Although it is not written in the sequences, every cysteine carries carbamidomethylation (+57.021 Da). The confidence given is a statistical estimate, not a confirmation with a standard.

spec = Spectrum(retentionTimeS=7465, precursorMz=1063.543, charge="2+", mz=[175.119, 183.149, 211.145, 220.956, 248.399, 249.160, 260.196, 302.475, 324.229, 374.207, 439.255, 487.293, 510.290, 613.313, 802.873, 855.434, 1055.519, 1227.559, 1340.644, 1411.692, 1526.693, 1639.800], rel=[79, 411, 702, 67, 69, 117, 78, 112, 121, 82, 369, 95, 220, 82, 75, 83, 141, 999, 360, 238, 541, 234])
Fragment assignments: 175.12 y1 +R | 613.31 y4 +QFY | 855.43 y6 +LE | 1055.52 y8 +AE | 1227.56 y10 +GD | 1340.64 y11 +I | 1411.69 y12 +A | 1526.69 y13 +D | 1639.80 y14 +I | 374.21 b3 +YLP | 487.29 b4 +L | 249.16 a2 | 183.15 internal LP-CO | 211.15 internal LP | 324.23 internal LPL | 439.26 internal PLID | 510.29 internal PLIDA
Proposed peptide: YLPLIDAIGDAELEQFYR (high, 99%)
Modifications: none
Elemental formula: C99H148N22O30
Calculated mass: 2125.0732 Da
Intensity explained: 92%
Bonds covered: 10 of 17
Order taken from the database: Y1-P3, G9-D10, A11-E12, L13-E14, Q15-Y17

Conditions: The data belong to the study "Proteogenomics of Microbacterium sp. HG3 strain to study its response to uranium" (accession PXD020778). Sample: Microbacterium sp. Sample conditions: strain: HG3. enzyme=trypsin. Which instrument? Q Exactive HF.